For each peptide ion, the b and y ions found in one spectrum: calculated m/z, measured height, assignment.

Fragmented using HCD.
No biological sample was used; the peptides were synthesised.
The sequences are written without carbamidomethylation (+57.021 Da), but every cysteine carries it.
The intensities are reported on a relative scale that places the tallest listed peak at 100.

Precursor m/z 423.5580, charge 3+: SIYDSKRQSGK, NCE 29
```
#1 m/z=147.113, I=3.0 y(1)
#2 m/z=201.123, I=6.0 b(2)
#3 m/z=204.134, I=1.0 y(2)
#4 m/z=395.730, I=17.0 y(7)^2
#5 m/z=453.244, I=11.0 y(8)^2
#6 m/z=534.775, I=100.0 y(9)^2
#7 m/z=575.326, I=2.0 y(5)
#8 m/z=591.317, I=4.0 y(10)^2
#9 m/z=790.453, I=3.0 y(7)
#10 m/z=905.480, I=2.0 y(8)
```

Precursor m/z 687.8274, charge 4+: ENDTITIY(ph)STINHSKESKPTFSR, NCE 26
```
#1 m/z=244.093, I=2.0 b(2)
#2 m/z=304.164, I=1.0 y(5)^2
#3 m/z=359.120, I=2.0 b(3)
#4 m/z=411.727, I=1.0 y(7)^2
#5 m/z=460.167, I=3.0 b(4)
#6 m/z=573.632, I=4.0 y(15)^3
#7 m/z=583.812, I=1.0 y(10)^2
#8 m/z=607.320, I=8.0 y(5)
#9 m/z=652.341, I=2.0 y(11)^2
#10 m/z=654.642, I=22.0 y(16)^3
#11 m/z=674.299, I=1.0 b(6)
#12 m/z=692.337, I=22.0 y(17)^3
#13 m/z=709.363, I=4.0 y(12)^2
#14 m/z=714.663, I=1.0 b(18)^3
#15 m/z=726.019, I=100.0 y(18)^3
#16 m/z=763.714, I=24.0 y(19)^3
#17 m/z=765.905, I=2.0 y(13)^2
#18 m/z=787.383, I=1.0 b(7)
#19 m/z=797.397, I=8.0 y(20)^3
#20 m/z=816.429, I=3.0 y(14)^2
#21 m/z=822.447, I=1.0 y(7)
#22 m/z=829.719, I=1.0 b(21)^3
#23 m/z=835.739, I=8.0 y(21)^3
#24 m/z=859.945, I=4.0 y(15)^2
#25 m/z=873.753, I=1.0 y(22)^3
#26 m/z=981.459, I=17.0 y(16)^2
#27 m/z=1038.001, I=3.0 y(17)^2
#28 m/z=1088.525, I=4.0 y(18)^2
```

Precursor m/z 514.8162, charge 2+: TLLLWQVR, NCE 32
```
#1 m/z=175.119, I=7.0 y(1)
#2 m/z=215.139, I=55.0 b(2)
#3 m/z=274.187, I=4.0 y(2)
#4 m/z=294.666, I=1.0 y(4)^2
#5 m/z=328.223, I=18.0 b(3)
#6 m/z=351.208, I=2.0 y(5)^2
#7 m/z=402.246, I=12.0 y(3)
#8 m/z=588.325, I=63.0 y(4)
#9 m/z=701.409, I=62.0 y(5)
#10 m/z=814.493, I=100.0 y(6)
#11 m/z=927.577, I=2.0 y(7)
```

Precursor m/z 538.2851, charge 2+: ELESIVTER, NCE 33
```
#1 m/z=175.119, I=17.0 y(1)
#2 m/z=243.134, I=18.0 b(2)
#3 m/z=304.162, I=7.0 y(2)
#4 m/z=372.177, I=3.0 b(3)
#5 m/z=405.209, I=50.0 y(3)
#6 m/z=459.209, I=2.0 b(4)
#7 m/z=504.278, I=100.0 y(4)
#8 m/z=617.362, I=33.0 y(5)
#9 m/z=704.394, I=83.0 y(6)
#10 m/z=833.436, I=80.0 y(7)
#11 m/z=946.520, I=2.0 y(8)
```

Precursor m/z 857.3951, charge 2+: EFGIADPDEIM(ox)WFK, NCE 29
```
#1 m/z=147.113, I=5.0 y(1)
#2 m/z=277.118, I=11.0 b(2)
#3 m/z=294.181, I=5.0 y(2)
#4 m/z=334.140, I=46.0 b(3)
#5 m/z=447.224, I=8.0 b(4)
#6 m/z=480.261, I=12.0 y(3)
#7 m/z=518.261, I=3.0 b(5)
#8 m/z=541.255, I=16.0 y(8)^2
#9 m/z=598.768, I=2.0 y(9)^2
#10 m/z=627.296, I=15.0 y(4)
#11 m/z=633.288, I=4.0 b(6)
#12 m/z=740.380, I=6.0 y(5)
#13 m/z=869.423, I=9.0 y(6)
#14 m/z=974.410, I=4.0 b(9)
#15 m/z=984.450, I=5.0 y(7)
#16 m/z=1081.502, I=100.0 y(8)
#17 m/z=1196.529, I=40.0 y(9)
#18 m/z=1267.566, I=60.0 y(10)
#19 m/z=1380.650, I=3.0 y(11)
#20 m/z=1437.672, I=10.0 y(12)
```

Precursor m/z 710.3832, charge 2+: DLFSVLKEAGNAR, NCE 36
```
#1 m/z=175.119, I=15.0 y(1)
#2 m/z=229.118, I=62.0 b(2)
#3 m/z=246.156, I=4.0 y(2)
#4 m/z=373.201, I=13.0 y(7)^2
#5 m/z=376.187, I=26.0 b(3)
#6 m/z=417.220, I=15.0 y(4)
#7 m/z=429.743, I=5.0 y(8)^2
#8 m/z=463.219, I=18.0 b(4)
#9 m/z=479.277, I=7.0 y(9)^2
#10 m/z=488.258, I=42.0 y(5)
#11 m/z=522.793, I=15.0 y(10)^2
#12 m/z=596.328, I=13.0 y(11)^2
#13 m/z=617.300, I=64.0 y(6)
#14 m/z=745.395, I=77.0 y(7)
#15 m/z=858.479, I=100.0 y(8)
#16 m/z=957.548, I=29.0 y(9)
#17 m/z=1044.580, I=57.0 y(10)
#18 m/z=1191.648, I=19.0 y(11)
```

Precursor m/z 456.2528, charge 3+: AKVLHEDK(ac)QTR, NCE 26
```
#1 m/z=175.119, I=2.0 y(1)
#2 m/z=200.139, I=12.0 b(2)
#3 m/z=275.179, I=4.0 b(5)^2
#4 m/z=276.167, I=4.0 y(2)
#5 m/z=299.208, I=3.0 b(3)
#6 m/z=339.700, I=2.0 b(6)^2
#7 m/z=397.214, I=2.0 b(7)^2
#8 m/z=404.225, I=6.0 y(3)
#9 m/z=409.704, I=1.0 y(6)^2
#10 m/z=478.233, I=55.0 y(7)^2
#11 m/z=482.267, I=2.0 b(8)^2
#12 m/z=534.775, I=28.0 y(8)^2
#13 m/z=549.351, I=4.0 b(5)
#14 m/z=574.331, I=6.0 y(4)
#15 m/z=584.309, I=100.0 y(9)^2
#16 m/z=648.357, I=12.0 y(10)^2
#17 m/z=689.358, I=9.0 y(5)
#18 m/z=818.400, I=13.0 y(6)
#19 m/z=955.459, I=4.0 y(7)
```

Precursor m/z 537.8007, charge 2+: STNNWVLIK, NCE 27
```
#1 m/z=147.113, I=45.0 y(1)
#2 m/z=189.087, I=33.0 b(2)
#3 m/z=260.197, I=24.0 y(2)
#4 m/z=373.281, I=31.0 y(3)
#5 m/z=417.173, I=7.0 b(4)
#6 m/z=443.761, I=8.0 y(7)^2
#7 m/z=472.349, I=22.0 y(4)
#8 m/z=494.285, I=8.0 y(8)^2
#9 m/z=603.252, I=4.0 b(5)
#10 m/z=658.429, I=27.0 y(5)
#11 m/z=702.321, I=4.0 b(6)
#12 m/z=772.472, I=28.0 y(6)
#13 m/z=815.405, I=5.0 b(7)
#14 m/z=886.515, I=100.0 y(7)
#15 m/z=928.489, I=4.0 b(8)
```

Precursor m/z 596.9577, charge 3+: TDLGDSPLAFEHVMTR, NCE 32
```
#1 m/z=175.119, I=12.0 y(1)
#2 m/z=217.082, I=73.0 b(2)
#3 m/z=276.167, I=5.0 y(2)
#4 m/z=322.171, I=3.0 y(5)^2
#5 m/z=330.166, I=7.0 b(3)
#6 m/z=407.207, I=20.0 y(3)
#7 m/z=460.226, I=9.0 y(7)^2
#8 m/z=495.745, I=22.0 y(8)^2
#9 m/z=506.276, I=17.0 y(4)
#10 m/z=552.287, I=13.0 y(9)^2
#11 m/z=600.813, I=100.0 y(10)^2
#12 m/z=643.334, I=36.0 y(5)
#13 m/z=644.329, I=58.0 y(11)^2
#14 m/z=701.843, I=11.0 y(12)^2
#15 m/z=730.354, I=69.0 y(13)^2
#16 m/z=772.377, I=42.0 y(6)
#17 m/z=786.896, I=30.0 y(14)^2
#18 m/z=919.445, I=73.0 y(7)
#19 m/z=990.483, I=69.0 y(8)
#20 m/z=1103.567, I=20.0 y(9)
#21 m/z=1200.619, I=23.0 y(10)
```